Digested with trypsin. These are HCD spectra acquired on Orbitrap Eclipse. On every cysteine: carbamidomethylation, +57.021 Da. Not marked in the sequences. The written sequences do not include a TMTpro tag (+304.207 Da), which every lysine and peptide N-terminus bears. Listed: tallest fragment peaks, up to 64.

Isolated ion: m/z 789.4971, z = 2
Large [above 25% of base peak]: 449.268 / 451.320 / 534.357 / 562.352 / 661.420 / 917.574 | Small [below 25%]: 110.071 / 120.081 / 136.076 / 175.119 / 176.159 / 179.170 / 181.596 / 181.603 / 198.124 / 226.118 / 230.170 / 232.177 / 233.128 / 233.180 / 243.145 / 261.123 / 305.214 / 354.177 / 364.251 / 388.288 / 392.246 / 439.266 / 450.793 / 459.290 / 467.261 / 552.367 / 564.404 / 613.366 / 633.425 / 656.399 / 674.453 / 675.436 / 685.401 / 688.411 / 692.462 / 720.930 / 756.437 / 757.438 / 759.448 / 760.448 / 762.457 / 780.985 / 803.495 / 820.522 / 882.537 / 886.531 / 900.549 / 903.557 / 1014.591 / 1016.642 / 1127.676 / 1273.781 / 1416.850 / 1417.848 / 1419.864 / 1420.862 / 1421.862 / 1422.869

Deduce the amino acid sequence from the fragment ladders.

Neutral precursor mass: 1576.980 Da, from m/z 789.4971 at charge 2+.

y ladder (C-terminus first), start = water + proton (19.018):
y1 451.320: +432.302 = K(+304.21)
y2 564.404: +113.084 = L/I
y3 692.462: +128.058 = Q
y4 820.522: +128.060 = Q
y5 917.574: +97.052 = P
y6 1016.642: +99.068 = V
Delta (MH+ - last y): 561.34 = tentatively R + T, after taking off the terminal +304.21, order unknown

The b ladder begins at 1.007 (a proton) and is read from the N-terminus:
b1 392.246: +391.239 = S with the terminal +304.21
b2 449.268: +57.022 = G
b3 562.352: +113.084 = L/I
b4 661.420: +99.068 = V
b6 886.531: +225.111 = tentatively P + Q, order unknown
b7 1014.591: +128.060 = Q
b8 1127.676: +113.085 = L/I
From the last b ion to the whole peptide (MH+, less water): 432.30 = K(+304.21)

Peptide matched to the spectrum: SGLVPQQIK, computed mass 1576.980 Da. Note that the steps do not separate L from I.

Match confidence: 99%
What each peak is: 562.352 b3, 661.420 b4, 917.574 y5, 451.320 y1, 534.357 a3, 449.268 b2, 354.177 internal PQQ, 633.425 a4, 564.404 y2, 305.214 cleaved tag, 692.462 y3, 392.246 b1, 226.118 internal PQ, 467.261 internal PQQI, 1014.591 b7, 886.531 b6, 675.436 y3-NH3, 1016.642 y6, 1127.676 b8, 803.495 y4-NH3, 820.522 y4, 364.251 a1, 900.549 y5-NH3, 780.985 prec-NH3++, 198.124 internal PQ-CO, 674.453 y3-H2O, 459.290 y5++